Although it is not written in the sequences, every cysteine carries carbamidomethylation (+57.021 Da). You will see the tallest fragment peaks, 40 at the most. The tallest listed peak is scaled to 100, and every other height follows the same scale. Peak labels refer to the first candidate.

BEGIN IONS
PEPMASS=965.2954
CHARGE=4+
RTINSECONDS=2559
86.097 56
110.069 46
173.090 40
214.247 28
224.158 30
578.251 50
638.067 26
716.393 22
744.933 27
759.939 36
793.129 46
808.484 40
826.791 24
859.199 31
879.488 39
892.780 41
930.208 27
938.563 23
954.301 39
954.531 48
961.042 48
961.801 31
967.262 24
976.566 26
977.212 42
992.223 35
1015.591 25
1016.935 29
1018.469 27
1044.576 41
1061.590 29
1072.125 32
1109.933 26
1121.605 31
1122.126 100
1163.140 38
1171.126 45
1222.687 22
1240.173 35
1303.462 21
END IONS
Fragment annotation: no ion series assigned
Best hit: unidentified

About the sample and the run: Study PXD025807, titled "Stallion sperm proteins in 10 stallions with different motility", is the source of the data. The biological material was derived from Equus caballus. Sample conditions: material: spermatozoa; method: reversed-phase UHPLC, positive ESI, Q-TOF, auto MS/MS, label-free. Cleaved with trypsin. Fragmentation by CID.